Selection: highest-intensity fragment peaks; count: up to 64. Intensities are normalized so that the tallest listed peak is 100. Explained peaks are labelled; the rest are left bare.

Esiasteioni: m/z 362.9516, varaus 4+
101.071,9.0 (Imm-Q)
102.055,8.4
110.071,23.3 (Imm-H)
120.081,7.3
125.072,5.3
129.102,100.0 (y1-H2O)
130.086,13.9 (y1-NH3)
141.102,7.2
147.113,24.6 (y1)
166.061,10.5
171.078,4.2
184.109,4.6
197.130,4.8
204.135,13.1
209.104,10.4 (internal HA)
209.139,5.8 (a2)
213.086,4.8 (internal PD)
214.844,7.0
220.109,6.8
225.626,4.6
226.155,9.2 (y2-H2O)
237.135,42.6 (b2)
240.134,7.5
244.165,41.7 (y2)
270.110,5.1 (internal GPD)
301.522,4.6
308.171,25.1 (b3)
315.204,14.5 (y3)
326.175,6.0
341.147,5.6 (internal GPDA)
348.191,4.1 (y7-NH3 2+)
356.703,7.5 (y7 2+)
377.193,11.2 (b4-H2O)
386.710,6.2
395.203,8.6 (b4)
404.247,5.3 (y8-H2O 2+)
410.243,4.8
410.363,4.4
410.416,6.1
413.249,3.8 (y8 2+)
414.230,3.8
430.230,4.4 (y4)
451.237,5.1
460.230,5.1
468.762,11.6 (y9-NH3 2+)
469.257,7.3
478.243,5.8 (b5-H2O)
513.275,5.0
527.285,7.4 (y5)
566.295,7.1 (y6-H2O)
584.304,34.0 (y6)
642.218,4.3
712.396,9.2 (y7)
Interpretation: VHASTQLKGPDAPK (confidence 0.99)
Mass error: -0.7 ppm; Share of listed intensity explained: 75%; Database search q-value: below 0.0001; Protein: 6-phosphogluconate dehydrogenase, decarboxylating (DPMN_119591, A0A9D4GMA0); Position in protein: 299-312; Precursor neutral mass: 1447.777 Da; Order taken from the database: V1-H2, T5-Q6

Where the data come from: The sample is from Dreissena rostriformis bugensis. enzyme=trypsin. The experiment used Q Exactive HF-X as its mass spectrometer.